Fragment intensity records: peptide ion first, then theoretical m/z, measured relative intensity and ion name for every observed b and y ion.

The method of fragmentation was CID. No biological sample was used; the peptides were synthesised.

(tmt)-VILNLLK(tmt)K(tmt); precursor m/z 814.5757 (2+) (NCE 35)
329.239 <147> "b1"
376.276 <326> "y1"
442.323 <168> "b2"
480.355 <32> "y4++"
555.407 <179> "b3"
593.918 <74> "y6++"
626.941 <137> "b7++"
650.460 <210> "y7++"
669.450 <158> "b4"
733.534 <116> "y2"
782.534 <999> "b5"
846.618 <189> "y3"
895.618 <63> "b6"
959.702 <95> "y4"
1073.745 <221> "y5"
1186.829 <189> "y6"
1252.876 <116> "b7"
1299.913 <200> "y7"

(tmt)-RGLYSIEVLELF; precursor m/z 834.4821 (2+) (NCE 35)
460.282 <10> "b6++"
524.803 <180> "b7++"
556.377 <10> "b3"
574.337 <90> "b8++"
630.879 <210> "b9++"
695.401 <999> "b10++"
719.440 <40> "b4"
749.408 <10> "y6"
751.943 <470> "b11++"
806.472 <100> "b5"
919.556 <20> "b6"
1048.599 <50> "b7"
1147.667 <50> "b8"
1260.751 <40> "b9"
1389.794 <40> "b10"

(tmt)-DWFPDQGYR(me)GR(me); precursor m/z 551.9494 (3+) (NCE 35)
189.135 <10> "y1"
246.156 <30> "y2"
318.682 <20> "y5++"
345.197 <90> "b1"
382.712 <999> "y6++"
488.752 <40> "y8++"
531.276 <100> "b2"
562.286 <30> "y9++"
655.325 <190> "y10++"
678.345 <220> "b3"
704.846 <20> "b9++"
733.357 <50> "b10++"
764.416 <20> "y6"
890.425 <519> "b5"

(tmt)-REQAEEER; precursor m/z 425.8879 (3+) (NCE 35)
175.119 <180> "y1"
258.161 <40> "b2++"
304.162 <500> "y2"
322.190 <30> "b3++"
357.708 <80> "b4++"
386.271 <30> "b1"
433.204 <60> "y3"
486.751 <999> "b6++"
515.314 <40> "b2"
551.272 <300> "b7++"
562.247 <80> "y4"
633.284 <50> "y5"